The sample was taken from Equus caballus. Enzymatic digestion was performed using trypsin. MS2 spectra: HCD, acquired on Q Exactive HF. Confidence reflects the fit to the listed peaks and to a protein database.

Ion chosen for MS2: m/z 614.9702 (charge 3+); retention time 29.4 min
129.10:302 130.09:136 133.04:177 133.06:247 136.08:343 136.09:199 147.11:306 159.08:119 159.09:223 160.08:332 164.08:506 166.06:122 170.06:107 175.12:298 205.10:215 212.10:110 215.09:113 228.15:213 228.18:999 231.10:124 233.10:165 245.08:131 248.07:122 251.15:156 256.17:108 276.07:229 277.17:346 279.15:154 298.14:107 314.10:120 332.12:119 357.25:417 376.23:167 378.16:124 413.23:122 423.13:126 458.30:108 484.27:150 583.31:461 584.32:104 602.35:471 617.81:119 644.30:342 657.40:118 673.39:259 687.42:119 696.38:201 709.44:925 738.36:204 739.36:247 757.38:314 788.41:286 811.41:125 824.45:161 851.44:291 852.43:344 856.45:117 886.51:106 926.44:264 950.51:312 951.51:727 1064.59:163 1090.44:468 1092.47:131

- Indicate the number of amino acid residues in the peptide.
  Its length is 17 residues.

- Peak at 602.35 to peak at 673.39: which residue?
  The step is 71.04; alanine (A) has residue mass 71.04 and matches it.

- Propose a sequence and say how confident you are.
  1. KPDEILDDEDAGSTPLK 99%

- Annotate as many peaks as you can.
  y1-H2O = 129.10 | y1-NH3 = 130.09 | y1 = 147.11 | y3 = 357.25 | y4 = 458.30 | b5 = 583.31 | y6 = 602.35 | y7 = 673.39 | b6 = 696.38 | y8 = 788.41 | b7 = 811.41 | b8 = 926.44

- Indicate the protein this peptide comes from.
  Basigin (A0A3Q2GVR9), residues 258 to 274 (not unique: other genes encoding it, 1).

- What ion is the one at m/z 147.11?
  The signal at m/z 147.11 corresponds to y1, namely the last residue (K), charge 1+.

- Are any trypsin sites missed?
  No, none.

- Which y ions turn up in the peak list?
  y1, y3, y4, y6, y7 and y8.